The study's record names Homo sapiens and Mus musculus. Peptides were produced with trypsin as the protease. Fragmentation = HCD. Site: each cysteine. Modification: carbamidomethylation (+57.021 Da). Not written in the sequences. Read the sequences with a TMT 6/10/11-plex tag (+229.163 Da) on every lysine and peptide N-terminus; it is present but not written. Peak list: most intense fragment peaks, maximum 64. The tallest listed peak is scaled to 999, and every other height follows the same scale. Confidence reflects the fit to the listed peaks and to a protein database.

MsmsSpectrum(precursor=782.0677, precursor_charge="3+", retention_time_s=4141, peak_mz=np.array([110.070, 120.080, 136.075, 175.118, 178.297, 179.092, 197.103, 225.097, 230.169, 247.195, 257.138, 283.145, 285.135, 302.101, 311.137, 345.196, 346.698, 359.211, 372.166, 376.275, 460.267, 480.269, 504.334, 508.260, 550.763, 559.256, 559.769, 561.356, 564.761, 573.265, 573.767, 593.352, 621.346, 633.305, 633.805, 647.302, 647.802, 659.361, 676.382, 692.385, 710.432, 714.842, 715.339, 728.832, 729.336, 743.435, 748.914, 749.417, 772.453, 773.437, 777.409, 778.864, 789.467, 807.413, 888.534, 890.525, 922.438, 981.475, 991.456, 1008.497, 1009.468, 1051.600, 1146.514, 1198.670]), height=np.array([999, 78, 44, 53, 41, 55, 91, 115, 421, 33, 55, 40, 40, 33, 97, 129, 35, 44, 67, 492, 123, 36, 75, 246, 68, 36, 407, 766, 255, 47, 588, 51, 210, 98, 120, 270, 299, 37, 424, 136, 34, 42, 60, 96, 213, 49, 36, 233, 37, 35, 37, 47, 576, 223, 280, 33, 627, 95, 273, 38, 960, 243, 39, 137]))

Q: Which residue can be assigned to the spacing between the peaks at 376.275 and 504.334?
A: Subtraction gives 128.059, which matches the residue mass of glutamine (Q) (128.059).

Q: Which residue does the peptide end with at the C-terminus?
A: That is lysine (K).

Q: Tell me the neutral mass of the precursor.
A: Multiplying (m/z − 1.00728) by 3 gives a neutral mass of 2343.181 Da.

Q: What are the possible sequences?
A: DYIADDSHFYVLDGQK - firm

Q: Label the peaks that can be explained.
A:
mz,ion
110.07,immonium H
120.08,immonium F
136.08,immonium Y
197.10,internal SH-CO
225.10,internal SH
230.17,whole tag
257.14,internal HF-CO
283.15,internal FY-CO
285.14,internal HF
302.10,internal ADD
311.14,internal FY
345.20,b1
372.17,internal SHF
376.28,y1
480.27,a2
504.33,y2
508.26,b2
561.36,y3
564.76,b8-H2O 2+
573.77,b8 2+
593.35,a3
621.35,b3
647.30,b9 2+
647.80,b9 2+ isotope
659.36,y4-NH3
676.38,y4
692.39,b4
728.83,b10 2+
789.47,y5
807.41,b5
888.53,y6
922.44,b6
981.48,a7
991.46,b7-H2O
1009.47,b7
1051.60,y7
1198.67,y8

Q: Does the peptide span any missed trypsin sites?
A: No, none.

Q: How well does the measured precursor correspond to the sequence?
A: The error is +1.0 ppm, given a calculated m/z of 782.0669.